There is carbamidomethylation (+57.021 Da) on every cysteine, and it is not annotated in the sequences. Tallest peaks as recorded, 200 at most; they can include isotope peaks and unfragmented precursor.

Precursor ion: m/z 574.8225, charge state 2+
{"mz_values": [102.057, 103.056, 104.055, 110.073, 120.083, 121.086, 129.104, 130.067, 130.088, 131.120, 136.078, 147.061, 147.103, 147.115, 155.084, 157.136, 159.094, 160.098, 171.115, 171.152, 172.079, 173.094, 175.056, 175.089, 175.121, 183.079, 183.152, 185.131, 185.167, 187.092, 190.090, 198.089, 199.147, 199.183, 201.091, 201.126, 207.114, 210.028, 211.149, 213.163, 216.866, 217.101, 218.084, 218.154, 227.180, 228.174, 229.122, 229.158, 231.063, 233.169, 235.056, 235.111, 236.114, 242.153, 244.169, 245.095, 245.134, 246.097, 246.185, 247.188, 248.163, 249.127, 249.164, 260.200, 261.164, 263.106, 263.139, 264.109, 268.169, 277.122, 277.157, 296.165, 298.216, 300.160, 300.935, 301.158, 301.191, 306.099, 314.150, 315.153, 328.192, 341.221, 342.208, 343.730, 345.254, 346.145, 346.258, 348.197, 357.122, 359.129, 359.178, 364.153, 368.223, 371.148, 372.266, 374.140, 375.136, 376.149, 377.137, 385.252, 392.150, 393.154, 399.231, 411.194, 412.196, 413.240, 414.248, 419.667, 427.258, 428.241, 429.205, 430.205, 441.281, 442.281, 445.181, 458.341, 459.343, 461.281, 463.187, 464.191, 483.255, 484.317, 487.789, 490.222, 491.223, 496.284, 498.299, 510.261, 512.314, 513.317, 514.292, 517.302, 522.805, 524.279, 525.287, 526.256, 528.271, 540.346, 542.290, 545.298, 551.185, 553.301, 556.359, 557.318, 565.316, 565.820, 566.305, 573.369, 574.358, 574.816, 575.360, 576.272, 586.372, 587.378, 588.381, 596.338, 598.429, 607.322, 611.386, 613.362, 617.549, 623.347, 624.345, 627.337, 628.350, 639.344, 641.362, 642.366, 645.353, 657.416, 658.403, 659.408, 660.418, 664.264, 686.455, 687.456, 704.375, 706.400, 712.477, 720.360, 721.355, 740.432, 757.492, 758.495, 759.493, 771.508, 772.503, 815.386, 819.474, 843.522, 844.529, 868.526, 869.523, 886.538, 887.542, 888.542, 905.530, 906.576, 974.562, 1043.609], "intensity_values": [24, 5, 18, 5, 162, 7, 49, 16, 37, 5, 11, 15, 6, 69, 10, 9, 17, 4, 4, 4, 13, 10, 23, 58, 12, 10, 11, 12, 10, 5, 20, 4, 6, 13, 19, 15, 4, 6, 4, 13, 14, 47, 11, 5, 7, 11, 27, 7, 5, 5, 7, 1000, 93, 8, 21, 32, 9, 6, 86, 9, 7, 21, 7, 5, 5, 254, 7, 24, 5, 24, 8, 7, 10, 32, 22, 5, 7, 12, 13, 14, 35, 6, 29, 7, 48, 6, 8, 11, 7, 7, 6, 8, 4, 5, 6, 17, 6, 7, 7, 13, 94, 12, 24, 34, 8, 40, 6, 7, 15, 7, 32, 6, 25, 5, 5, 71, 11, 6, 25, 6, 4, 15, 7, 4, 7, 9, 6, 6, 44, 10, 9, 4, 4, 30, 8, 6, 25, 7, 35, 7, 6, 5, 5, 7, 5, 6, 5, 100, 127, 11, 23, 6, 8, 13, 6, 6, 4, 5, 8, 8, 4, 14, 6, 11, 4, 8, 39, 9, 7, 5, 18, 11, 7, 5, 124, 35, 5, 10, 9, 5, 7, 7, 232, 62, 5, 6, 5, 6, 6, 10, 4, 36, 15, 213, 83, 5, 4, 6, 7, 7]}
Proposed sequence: DFEALDLVVK
P(correct): 99%
Modifications: none
Calculated mass: 1147.6125 Da
Intensity explained: 67%
Protein's organism: Brochothrix thermosphacta
Residues the ladder does not order: L5-D6
Fragment matches: 102.06 [E immonium], 120.08 [F immonium], 121.09 [F immonium isotope], 129.10 [y1-H2O], 130.09 [y1-NH3], 147.12 [y1], 157.14 [int AL-CO], 171.15 [int VV-CO], 173.09 [int EA-CO], 183.08 [int EA-H2O], 185.13 [int AL], 185.17 [int LV-CO], 199.15 [int VV], 201.09 [int EA], 201.13 [int LD-CO], 213.16 [int LV], 228.17 [y2-H2O], 229.12 [int LD], 229.16 [y2-NH3], 235.11 [a2], 236.11 [a2 isotope], 245.10 [b2-H2O], 246.10 [b2-H2O isotope], 246.19 [y2], 247.19 [y2 isotope], 249.13 [int FE-CO], 263.11 [b2], 264.11 [b2 isotope], 277.12 [int FE], 300.16 [int ALD], 328.19 [int DLV], 342.21 [int LDL], 343.73 [y6^2+], 345.25 [y3], 346.26 [y3 isotope], 364.15 [a3], 374.14 [b3-H2O], 392.15 [b3], 393.15 [b3 isotope], 427.26 [int DLVV], 429.21 [int EALD], 430.21 [int EALD isotope], 445.18 [b4-H2O], 458.34 [y4], 459.34 [y4 isotope], 463.19 [b4], 464.19 [b4 isotope], 517.30 [y9^2+], 565.82 [precursor-H2O^2+], 566.31 [precursor-NH3^2+], 686.46 [y6], 687.46 [y6 isotope], 757.49 [y7], 758.50 [y7 isotope], 759.49 [y7 2nd isotope], 868.53 [y8-H2O], 869.52 [y8-H2O isotope], 886.54 [y8], 887.54 [y8 isotope], 888.54 [y8 2nd isotope]

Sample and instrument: Conditions of this sample: material: bacterial cells; medium: meat simulation medium; time: exponential growth phase. The enzyme used for digestion was trypsin. Data were collected with HCD fragmentation on Q Exactive HF-X.